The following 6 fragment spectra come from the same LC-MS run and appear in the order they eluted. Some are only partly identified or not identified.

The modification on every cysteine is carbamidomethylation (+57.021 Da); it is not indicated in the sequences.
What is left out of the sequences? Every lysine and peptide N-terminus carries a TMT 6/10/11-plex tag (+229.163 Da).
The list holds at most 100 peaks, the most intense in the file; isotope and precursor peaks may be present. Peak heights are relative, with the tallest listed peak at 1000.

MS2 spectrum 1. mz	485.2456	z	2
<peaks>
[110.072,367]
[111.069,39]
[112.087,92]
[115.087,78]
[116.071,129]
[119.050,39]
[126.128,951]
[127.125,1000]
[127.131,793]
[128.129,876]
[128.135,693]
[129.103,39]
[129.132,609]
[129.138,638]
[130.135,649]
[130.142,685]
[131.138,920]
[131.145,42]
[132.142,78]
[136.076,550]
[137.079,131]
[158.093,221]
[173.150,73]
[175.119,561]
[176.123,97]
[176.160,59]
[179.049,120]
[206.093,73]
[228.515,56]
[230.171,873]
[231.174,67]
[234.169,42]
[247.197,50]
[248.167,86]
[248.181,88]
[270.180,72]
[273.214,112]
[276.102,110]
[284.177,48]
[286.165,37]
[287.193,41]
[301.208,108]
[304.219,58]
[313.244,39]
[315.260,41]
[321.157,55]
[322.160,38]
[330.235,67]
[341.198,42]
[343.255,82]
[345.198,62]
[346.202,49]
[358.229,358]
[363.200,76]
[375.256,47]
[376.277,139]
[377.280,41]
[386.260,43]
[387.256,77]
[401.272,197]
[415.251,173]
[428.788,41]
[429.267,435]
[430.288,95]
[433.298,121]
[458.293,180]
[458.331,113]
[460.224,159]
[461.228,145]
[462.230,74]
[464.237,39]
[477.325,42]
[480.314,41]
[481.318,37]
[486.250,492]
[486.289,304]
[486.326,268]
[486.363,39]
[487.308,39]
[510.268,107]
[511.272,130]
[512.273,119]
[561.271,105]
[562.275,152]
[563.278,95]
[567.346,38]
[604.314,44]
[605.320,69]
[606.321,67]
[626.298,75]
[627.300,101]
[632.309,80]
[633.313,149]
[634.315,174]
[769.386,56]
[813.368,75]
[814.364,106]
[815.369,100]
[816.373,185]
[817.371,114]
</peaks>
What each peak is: none made
Rank 1: not identified

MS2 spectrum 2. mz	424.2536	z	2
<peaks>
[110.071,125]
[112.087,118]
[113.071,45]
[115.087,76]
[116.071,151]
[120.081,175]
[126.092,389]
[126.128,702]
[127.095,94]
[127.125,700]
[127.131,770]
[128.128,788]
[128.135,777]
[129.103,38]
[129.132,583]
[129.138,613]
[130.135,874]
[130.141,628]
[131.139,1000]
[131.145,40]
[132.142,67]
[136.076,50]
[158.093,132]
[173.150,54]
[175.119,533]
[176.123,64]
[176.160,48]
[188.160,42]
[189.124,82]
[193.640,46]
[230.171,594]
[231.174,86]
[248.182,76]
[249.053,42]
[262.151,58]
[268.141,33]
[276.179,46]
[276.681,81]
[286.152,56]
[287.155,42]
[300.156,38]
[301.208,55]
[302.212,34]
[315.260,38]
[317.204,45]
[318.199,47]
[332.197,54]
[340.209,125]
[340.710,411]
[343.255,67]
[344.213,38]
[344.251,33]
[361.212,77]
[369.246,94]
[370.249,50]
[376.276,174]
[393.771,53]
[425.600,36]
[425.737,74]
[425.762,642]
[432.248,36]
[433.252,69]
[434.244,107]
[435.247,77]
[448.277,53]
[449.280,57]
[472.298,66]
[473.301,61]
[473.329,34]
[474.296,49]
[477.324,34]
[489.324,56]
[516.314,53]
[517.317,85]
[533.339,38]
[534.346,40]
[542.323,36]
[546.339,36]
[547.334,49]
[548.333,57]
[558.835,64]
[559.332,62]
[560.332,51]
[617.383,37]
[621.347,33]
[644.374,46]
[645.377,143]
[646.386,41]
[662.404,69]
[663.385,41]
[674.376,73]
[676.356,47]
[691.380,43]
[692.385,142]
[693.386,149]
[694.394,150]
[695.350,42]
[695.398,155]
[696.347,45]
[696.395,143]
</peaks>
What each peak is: none made
Rank 1: no confident match

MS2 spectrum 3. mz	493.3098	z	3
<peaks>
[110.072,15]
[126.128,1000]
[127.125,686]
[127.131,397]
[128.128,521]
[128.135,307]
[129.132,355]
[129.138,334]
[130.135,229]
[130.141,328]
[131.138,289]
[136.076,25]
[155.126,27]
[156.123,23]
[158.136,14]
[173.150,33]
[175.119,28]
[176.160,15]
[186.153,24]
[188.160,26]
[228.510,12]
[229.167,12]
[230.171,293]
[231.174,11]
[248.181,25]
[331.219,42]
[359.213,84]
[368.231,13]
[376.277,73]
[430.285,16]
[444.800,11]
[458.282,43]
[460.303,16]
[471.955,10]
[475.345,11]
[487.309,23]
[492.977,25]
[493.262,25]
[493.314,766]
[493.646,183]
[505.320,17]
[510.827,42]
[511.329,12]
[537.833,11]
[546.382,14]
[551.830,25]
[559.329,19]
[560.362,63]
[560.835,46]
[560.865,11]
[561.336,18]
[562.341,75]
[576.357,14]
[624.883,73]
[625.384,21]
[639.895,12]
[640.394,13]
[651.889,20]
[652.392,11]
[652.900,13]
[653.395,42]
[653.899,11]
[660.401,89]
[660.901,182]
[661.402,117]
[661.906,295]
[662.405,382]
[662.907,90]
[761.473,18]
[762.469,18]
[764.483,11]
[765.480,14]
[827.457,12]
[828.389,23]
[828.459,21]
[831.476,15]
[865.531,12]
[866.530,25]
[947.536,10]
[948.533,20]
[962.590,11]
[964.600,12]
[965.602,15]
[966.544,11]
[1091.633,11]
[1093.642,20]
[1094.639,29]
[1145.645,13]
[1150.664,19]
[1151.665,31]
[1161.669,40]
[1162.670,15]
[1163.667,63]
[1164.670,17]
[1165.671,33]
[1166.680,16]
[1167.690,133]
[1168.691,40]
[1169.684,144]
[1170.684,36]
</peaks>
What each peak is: 376.277 is y1, 505.320 is y2, 562.341 is y3, 460.303 is y4(2+), 510.827 is y5(2+), 560.362 is y6(2+), 359.213 is b1, 458.282 is b2, 559.329 is b3, 487.309 is b5(2+), 551.830 is b6(2+), 331.219 is a1, 430.285 is a2, 493.314 is precursor(3+), 230.171 is intact tag, 126.128 is reporter ion, 127.125 is reporter ion, 127.131 is reporter ion, 128.128 is reporter ion, 128.135 is reporter ion, 129.132 is reporter ion, 129.138 is reporter ion, 130.135 is reporter ion, 130.141 is reporter ion, 131.138 is reporter ion, 231.174 is intact tag+i, 493.646 is precursor(3+)+i, 511.329 is y5(2+)+i, 560.865 is y6(2+)+i
Rank 1: EVTKGEK (prob. 90%)

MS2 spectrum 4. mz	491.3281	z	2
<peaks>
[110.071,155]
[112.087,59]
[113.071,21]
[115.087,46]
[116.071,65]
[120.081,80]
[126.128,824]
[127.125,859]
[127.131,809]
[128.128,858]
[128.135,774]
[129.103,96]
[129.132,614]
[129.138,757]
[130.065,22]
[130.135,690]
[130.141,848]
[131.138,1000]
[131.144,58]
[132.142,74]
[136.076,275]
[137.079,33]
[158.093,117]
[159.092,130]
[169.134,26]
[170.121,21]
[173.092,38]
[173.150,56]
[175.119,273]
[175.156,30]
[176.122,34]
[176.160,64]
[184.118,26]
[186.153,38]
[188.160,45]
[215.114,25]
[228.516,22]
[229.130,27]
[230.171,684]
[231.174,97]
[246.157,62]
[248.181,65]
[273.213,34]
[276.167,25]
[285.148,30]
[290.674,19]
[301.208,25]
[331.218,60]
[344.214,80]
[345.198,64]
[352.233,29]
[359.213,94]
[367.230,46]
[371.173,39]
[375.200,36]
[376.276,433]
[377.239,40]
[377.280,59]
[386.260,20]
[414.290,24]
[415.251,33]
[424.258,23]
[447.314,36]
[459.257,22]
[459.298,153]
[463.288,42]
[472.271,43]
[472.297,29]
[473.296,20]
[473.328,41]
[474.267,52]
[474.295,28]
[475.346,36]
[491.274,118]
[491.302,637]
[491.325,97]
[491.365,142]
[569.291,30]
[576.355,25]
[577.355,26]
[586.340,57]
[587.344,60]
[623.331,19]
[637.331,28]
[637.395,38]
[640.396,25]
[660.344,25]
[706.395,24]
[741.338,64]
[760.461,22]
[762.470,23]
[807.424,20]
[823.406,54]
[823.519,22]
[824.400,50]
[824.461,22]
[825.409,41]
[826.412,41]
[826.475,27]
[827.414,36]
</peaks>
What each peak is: none made
Rank 1: unassigned

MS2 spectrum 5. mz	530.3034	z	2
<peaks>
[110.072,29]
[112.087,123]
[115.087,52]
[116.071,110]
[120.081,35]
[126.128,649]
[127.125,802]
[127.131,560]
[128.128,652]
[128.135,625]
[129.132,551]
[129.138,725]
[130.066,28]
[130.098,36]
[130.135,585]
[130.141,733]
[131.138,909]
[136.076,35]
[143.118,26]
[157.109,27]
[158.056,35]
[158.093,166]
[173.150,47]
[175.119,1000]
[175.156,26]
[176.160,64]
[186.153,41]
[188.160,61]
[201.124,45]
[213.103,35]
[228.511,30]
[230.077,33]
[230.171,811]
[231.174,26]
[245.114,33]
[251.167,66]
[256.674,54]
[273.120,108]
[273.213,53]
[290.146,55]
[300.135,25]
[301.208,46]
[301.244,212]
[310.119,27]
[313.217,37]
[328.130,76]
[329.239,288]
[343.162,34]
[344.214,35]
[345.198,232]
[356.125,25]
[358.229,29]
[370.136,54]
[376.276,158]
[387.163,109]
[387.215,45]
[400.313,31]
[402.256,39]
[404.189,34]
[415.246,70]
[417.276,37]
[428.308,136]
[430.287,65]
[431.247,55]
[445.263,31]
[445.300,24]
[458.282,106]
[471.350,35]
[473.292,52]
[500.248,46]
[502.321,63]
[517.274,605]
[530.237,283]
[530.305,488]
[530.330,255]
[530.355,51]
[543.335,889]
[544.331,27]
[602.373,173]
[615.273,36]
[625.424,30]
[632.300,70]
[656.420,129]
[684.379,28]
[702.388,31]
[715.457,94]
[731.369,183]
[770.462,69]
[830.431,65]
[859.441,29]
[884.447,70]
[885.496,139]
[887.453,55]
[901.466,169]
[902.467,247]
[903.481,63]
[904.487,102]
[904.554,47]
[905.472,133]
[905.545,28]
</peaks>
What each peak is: 175.119 is y1, 290.146 is y2, 404.189 is y3, 517.274 is y4, 632.300 is y5, 731.369 is y6, 329.239 is b1, 428.308 is b2, 543.335 is b3, 656.420 is b4, 770.462 is b5, 885.496 is b6, 157.109 is y1-H2O, 158.093 is y1-NH3, 273.120 is y2-NH3, 387.163 is y3-NH3, 500.248 is y4-NH3, 615.273 is y5-NH3, 301.244 is a1, 400.313 is a2, 530.305 is precursor(2+), 230.077 is internal-ND, 343.162 is internal-DIN, 112.087 is Imm-R-NH3, 230.171 is intact tag, 126.128 is reporter ion, 127.125 is reporter ion, 127.131 is reporter ion, 128.128 is reporter ion, 128.135 is reporter ion, 129.132 is reporter ion, 129.138 is reporter ion, 130.135 is reporter ion, 130.141 is reporter ion, 131.138 is reporter ion, 231.174 is intact tag+i
Rank 1: VVDINDR (prob. 85%); alternatively something unlisted (prob. 15%)

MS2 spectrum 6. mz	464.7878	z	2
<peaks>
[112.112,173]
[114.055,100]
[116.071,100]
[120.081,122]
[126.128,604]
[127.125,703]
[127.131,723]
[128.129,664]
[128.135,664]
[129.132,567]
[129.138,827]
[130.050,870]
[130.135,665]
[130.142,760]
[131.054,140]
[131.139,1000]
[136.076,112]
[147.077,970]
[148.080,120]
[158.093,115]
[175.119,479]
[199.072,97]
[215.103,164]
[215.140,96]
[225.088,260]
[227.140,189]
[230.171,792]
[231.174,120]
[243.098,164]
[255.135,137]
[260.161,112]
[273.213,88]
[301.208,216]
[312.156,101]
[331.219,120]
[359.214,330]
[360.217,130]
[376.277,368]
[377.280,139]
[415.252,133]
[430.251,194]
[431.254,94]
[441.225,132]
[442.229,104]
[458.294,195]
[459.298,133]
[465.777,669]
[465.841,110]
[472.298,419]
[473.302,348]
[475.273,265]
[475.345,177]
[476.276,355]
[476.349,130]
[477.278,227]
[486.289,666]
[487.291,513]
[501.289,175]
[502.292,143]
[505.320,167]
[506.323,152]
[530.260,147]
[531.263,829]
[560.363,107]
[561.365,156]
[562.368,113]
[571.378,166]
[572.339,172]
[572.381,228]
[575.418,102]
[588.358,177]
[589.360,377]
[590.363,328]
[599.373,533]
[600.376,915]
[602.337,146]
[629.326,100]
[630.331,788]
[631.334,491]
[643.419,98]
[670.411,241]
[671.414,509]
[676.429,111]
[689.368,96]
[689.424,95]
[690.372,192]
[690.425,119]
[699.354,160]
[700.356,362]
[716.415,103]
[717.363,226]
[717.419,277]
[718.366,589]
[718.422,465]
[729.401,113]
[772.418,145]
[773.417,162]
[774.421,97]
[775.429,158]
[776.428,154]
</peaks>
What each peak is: none made
Rank 1: unidentified

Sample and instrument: Organism of origin: Saccharomyces cerevisiae. Experimental condition: strain: BY4743 (diploid); material: isolated nuclei. Peptides were generated by digestion with trypsin. Mass spectrometer: Q Exactive.